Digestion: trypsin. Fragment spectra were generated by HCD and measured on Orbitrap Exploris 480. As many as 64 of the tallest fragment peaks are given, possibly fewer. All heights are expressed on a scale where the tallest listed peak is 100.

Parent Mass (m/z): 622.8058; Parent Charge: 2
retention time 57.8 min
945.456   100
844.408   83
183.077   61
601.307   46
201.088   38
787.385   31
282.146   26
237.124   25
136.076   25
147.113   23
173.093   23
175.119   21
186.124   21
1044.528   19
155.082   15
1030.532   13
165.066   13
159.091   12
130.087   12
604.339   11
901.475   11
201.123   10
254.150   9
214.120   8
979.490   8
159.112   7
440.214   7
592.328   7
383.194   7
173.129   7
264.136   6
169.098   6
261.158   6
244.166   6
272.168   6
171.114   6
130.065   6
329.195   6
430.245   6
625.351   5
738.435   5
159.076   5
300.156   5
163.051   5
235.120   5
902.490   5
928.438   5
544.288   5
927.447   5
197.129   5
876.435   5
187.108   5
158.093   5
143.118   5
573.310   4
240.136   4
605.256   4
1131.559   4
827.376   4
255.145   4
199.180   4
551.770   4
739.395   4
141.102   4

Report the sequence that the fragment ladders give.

The precursor appears at m/z 622.8058 with charge 2+; its neutral mass is 1243.597 Da.

y series, C-terminal end first, starting from the mass of water plus a proton (19.018):
y1 175.119: +156.101 = R
y3 329.195: +154.076 = a gap that could be G + P
y4 430.245: +101.050 = T
y5 544.288: +114.043 = N
y6 601.307: +57.019 = G
y7 787.385: +186.078 = W
y8 844.408: +57.023 = G
y9 945.456: +101.048 = T
y10 1044.528: +99.072 = V
y11 1131.559: +87.031 = S
Beyond the last y ion, up to the whole peptide (MH+): 113.05 = A with the terminal +42.01

Series: b; read from: N-terminus; start: a proton (1.007):
b2 201.088: +200.081 = a gap that could be A + E
b3 300.156: +99.068 = V

Sequence with mass gaps: (+42.01)-ASVTGWGNT(154.076 Da)R.

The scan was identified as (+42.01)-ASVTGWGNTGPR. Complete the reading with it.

- GP: calculated 154.074, observed 154.076
Whole peptide: calculated 1243.595 Da, measured 1243.597.

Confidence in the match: probable
Assignments: 155.082 is GP internal | 158.093 is y(1)-NH3 | 159.076 is TG internal | 159.091 is Imm-W | 159.112 is SV-CO internal | 169.098 is SV-H2O internal | 173.093 is a(2) | 173.129 is VT-CO internal | 175.119 is y(1) | 183.077 is b(2)-H2O | 187.108 is SV internal | 201.088 is b(2) | 201.123 is VT internal | 255.145 is y(2)-NH3 | 282.146 is b(3)-H2O | 300.156 is b(3) | 329.195 is y(3) | 383.194 is b(4)-H2O | 430.245 is y(4) | 440.214 is b(5)-H2O | 544.288 is y(5) | 601.307 is y(6) | 787.385 is y(7) | 827.376 is y(8)-NH3 | 844.408 is y(8) | 927.447 is y(9)-H2O | 928.438 is y(9)-NH3 | 945.456 is y(9) | 1044.528 is y(10) | 1131.559 is y(11)